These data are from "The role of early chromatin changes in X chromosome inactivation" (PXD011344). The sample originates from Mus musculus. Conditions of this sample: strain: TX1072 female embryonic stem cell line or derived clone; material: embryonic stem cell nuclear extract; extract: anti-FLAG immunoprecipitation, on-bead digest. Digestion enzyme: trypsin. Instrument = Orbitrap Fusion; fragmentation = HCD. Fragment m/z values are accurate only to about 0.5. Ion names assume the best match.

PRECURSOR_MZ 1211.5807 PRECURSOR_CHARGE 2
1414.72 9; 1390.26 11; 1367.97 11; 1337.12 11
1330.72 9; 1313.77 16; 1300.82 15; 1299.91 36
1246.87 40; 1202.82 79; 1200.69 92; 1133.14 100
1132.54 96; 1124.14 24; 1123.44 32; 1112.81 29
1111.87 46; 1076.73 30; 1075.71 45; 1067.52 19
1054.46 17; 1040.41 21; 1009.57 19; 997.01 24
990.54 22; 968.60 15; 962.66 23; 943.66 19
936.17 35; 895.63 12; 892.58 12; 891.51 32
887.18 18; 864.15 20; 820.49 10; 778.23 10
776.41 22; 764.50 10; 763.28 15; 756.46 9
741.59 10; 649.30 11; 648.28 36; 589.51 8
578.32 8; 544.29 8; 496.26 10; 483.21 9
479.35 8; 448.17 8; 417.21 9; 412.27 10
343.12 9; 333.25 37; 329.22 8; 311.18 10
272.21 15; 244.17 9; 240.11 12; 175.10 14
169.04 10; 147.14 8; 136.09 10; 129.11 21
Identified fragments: [(1132.54, "y22++"), (1200.69, "y11"), (1202.82, "prec-H2O++"), (333.25, "y3"), (648.28, "y6"), (891.51, "y8"), (997.01, "y19++"), (990.54, "y9"), (776.41, "y7"), (129.11, "y1-H2O"), (1313.77, "y12"), (968.60, "y18++"), (892.58, "y8 isotope"), (649.30, "y6 isotope"), (412.27, "b5-H2O"), (1414.72, "y13 or b15-H2O"), (343.12, "b4"), (544.29, "b7"), (448.17, "y4"), (147.14, "y1")]
Match: GTPSSGGFDDSTLPLVDKSLDGEK
Match probability: 99%
Modifications: none | Calculated monoisotopic mass: 2421.1547 Da | Intensity explained: 40% | Source protein: Splicing regulator ARVCF (Arvcf, P98203) | Taxon: Mus musculus | Precursor neutral mass: 2421.147 Da